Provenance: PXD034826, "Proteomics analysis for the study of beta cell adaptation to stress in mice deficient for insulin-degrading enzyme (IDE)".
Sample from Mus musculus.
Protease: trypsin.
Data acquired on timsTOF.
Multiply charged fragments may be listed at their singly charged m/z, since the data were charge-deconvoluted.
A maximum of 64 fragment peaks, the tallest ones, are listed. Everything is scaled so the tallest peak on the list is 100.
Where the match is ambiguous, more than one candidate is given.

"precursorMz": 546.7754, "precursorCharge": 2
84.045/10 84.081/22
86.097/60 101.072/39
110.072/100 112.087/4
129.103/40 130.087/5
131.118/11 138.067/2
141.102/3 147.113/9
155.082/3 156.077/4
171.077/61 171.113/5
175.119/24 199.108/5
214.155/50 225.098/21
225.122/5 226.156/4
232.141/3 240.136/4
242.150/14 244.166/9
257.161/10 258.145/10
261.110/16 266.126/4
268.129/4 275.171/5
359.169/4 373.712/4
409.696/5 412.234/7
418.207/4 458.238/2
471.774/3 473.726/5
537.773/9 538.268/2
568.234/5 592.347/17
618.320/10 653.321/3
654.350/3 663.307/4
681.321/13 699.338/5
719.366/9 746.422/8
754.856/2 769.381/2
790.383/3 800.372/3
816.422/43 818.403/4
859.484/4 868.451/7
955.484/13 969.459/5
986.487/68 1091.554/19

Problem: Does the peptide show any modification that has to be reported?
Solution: None to report.

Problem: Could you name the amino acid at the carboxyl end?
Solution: Lysine [K].

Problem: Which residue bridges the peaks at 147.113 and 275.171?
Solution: The spacing comes out at 128.058. That corresponds to glutamine (Q), residue mass 128.059.

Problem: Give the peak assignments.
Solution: Imm-E-H2O = 84.045, Imm-K-NH3 = 84.081, Imm-L/I = 86.097, Imm-Q = 101.072, Imm-H = 110.072, y1-H2O = 129.103, y1-NH3 = 130.087, y1 = 147.113, b2 = 225.098, y2-H2O = 257.161, y2-NH3 = 258.145, y2 = 275.171, b7++ = 409.696, y3 = 412.234, b8++ = 473.726, precursor-H2O++ = 537.773, precursor-NH3++ = 538.268, b5 = 568.234, a6 = 653.321, y5 = 654.350, b6-H2O = 663.307, b6 = 681.321, y6 = 769.381, b7-H2O = 800.372, y7 = 868.451, y8 = 955.484

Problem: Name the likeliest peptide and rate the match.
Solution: HSVDELHQK
Confidence in the match: secure

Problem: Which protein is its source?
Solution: A-kinase anchor protein SPHKAP (Sphkap, Q6NSW3), residues 678 to 686.

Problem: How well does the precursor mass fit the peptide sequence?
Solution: Error in ppm: +0.3 (calculated m/z 546.7753).

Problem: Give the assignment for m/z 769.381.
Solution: Assignment for m/z 769.381: y6, i.e. the last 6 residues (DELHQK), charge 1+.